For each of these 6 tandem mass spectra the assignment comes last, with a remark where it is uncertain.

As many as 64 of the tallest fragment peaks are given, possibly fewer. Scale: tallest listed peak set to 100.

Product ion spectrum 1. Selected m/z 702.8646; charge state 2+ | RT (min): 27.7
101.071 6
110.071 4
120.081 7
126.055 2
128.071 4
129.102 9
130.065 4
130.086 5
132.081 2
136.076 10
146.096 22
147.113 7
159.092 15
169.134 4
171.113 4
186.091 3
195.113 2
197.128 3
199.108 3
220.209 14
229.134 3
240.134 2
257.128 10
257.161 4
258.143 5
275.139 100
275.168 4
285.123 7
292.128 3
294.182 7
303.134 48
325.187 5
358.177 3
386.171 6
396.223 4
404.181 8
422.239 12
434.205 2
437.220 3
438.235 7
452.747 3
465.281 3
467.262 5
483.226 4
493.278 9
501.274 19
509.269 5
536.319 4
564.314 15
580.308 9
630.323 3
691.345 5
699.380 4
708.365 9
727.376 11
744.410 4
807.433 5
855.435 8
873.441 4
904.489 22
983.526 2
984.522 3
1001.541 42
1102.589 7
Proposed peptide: [Delta:H(2)C(2)]-EFTPPVQAAYQK (prob. 0.80)
Neutral mass: 1403.715 Da
Peak identities: imm. Q = 101.07 | imm. F = 120.08 | a1 = 128.07 | y1-H2O = 129.10 | y1-NH3 = 130.09 | imm. Y = 136.08 | y1 = 147.11 | internal-PV-CO = 169.13 | internal-TP-CO = 171.11 | internal-PP = 195.11 | internal-PV = 197.13 | internal-TP = 199.11 | y2-H2O = 257.16 | y2-NH3 = 258.14 | a2 = 275.14 | y2 = 275.17 | b2-H2O = 285.12 | internal-YQ = 292.13 | internal-PPV = 294.18 | b2 = 303.13 | internal-PVQ = 325.19 | b3-H2O = 386.17 | internal-PVQA = 396.22 | b3 = 404.18 | internal-PPVQ = 422.24 | internal-QAAY = 434.21 | y3 = 438.24 | y8^2+ = 452.75 | internal-PVQAA = 467.26 | b4-H2O = 483.23 | internal-PPVQA = 493.28 | y9^2+ = 501.27 | y4 = 509.27 | internal-PPVQAA = 564.31 | y5 = 580.31 | internal-PVQAAY = 630.32 | y6-NH3 = 691.35 | y6 = 708.37 | y7 = 807.43 | y8 = 904.49 | y9-NH3 = 984.52 | y9 = 1001.54 | y10 = 1102.59

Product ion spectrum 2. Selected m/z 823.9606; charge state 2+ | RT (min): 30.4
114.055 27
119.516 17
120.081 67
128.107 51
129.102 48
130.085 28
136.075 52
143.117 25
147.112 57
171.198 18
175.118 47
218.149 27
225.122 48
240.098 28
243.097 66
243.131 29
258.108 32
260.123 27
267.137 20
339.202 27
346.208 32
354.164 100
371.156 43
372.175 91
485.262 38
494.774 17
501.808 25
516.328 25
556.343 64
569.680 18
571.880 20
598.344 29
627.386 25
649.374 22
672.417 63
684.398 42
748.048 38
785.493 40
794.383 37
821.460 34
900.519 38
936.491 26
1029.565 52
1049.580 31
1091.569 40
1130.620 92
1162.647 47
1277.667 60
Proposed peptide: [Acetyl]-ISEILLDHGAPIQAK (prob. 0.90)
Mods: acetylation on the N-terminus | Neutral mass: 1645.907 Da
Peak identities: a1 = 128.11 | y1-H2O = 129.10 | y1-NH3 = 130.09 | y1 = 147.11 | y2 = 218.15 | b2-H2O = 225.12 | b2 = 243.13 | internal-PIQ = 339.20 | y3 = 346.21 | b3-H2O = 354.16 | b3 = 372.18 | b4 = 485.26 | y5 = 556.34 | b5 = 598.34 | y6 = 627.39 | y7 = 684.40 | y8 = 821.46 | y9 = 936.49 | y10 = 1049.58 | b10 = 1091.57 | y11 = 1162.65

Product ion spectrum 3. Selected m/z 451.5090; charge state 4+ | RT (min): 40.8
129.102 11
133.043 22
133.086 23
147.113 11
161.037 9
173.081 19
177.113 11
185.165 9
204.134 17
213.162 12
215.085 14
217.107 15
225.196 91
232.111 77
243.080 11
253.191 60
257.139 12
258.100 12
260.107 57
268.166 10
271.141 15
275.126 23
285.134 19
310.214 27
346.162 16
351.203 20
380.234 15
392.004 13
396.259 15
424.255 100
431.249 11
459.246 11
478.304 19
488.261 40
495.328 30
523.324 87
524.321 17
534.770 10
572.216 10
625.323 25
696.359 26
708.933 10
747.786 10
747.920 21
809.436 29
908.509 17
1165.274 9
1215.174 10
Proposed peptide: [Delta:H(2)C(2)]-LLGNVLVC[Carbamidomethyl]VLAHHFGK (prob. 0.90)
Mods: an acetaldehyde adduct on the N-terminus and carbamidomethylation on C8 | Neutral mass: 1802.007 Da
Peak identities: y1-H2O = 129.10 | imm. C(cam) = 133.04 | y1 = 147.11 | internal-VL-CO = 185.17 | y2 = 204.13 | internal-VL = 213.16 | a2 = 225.20 | internal-VC[Carbamidomethyl]-CO = 232.11 | b2 = 253.19 | internal-HF-CO = 257.14 | internal-VC[Carbamidomethyl] = 260.11 | internal-GNV = 271.14 | internal-HH = 275.13 | internal-HF = 285.13 | b3 = 310.21 | internal-AHH = 346.16 | y3 = 351.20 | a4 = 396.26 | b4 = 424.26 | internal-LAHH = 459.25 | y4 = 488.26 | a5 = 495.33 | b5 = 523.32 | y9^2+ = 534.77 | y5 = 625.32 | y6 = 696.36 | y7 = 809.44 | y8 = 908.51

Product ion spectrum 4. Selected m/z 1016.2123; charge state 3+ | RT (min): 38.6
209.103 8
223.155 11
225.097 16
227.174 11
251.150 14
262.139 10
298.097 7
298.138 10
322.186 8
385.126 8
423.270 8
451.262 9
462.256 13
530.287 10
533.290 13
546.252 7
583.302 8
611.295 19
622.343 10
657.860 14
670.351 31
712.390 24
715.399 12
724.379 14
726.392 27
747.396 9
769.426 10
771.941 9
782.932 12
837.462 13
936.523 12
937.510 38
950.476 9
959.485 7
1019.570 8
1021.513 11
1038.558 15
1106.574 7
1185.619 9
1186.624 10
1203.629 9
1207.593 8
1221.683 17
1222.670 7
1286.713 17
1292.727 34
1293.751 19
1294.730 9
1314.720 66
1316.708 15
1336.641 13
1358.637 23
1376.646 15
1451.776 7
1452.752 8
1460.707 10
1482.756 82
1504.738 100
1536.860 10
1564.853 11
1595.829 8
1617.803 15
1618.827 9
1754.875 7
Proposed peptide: unknown
Neutral mass: 3045.615 Da

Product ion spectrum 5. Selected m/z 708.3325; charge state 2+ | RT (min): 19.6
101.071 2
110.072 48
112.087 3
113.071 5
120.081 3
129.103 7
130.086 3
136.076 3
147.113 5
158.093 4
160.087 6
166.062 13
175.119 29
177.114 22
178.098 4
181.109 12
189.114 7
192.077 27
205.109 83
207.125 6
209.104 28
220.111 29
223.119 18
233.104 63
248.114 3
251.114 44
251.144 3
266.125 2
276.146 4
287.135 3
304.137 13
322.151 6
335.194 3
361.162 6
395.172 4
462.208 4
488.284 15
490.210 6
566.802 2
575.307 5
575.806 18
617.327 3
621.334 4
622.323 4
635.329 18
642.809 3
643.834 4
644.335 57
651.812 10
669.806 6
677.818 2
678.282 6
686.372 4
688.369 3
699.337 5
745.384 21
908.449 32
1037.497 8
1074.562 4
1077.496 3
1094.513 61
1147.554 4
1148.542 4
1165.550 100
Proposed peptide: no confident match
Neutral mass: 1414.650 Da

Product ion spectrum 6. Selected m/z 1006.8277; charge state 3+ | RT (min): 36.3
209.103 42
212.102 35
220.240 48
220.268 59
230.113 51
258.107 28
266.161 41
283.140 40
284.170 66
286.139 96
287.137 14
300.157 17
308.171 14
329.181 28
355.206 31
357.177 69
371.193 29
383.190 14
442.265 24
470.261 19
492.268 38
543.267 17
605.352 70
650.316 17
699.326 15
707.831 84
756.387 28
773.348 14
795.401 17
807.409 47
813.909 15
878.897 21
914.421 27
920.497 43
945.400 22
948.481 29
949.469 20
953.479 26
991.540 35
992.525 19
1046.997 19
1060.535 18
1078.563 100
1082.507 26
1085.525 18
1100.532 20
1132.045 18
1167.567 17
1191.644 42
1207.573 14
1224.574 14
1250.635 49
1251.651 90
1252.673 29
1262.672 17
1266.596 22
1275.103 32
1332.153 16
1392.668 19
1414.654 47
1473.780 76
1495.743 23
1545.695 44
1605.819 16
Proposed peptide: no confident match
Neutral mass: 3017.461 Da

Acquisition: Cleaved with trypsin. Data were collected with HCD fragmentation on Q Exactive HF.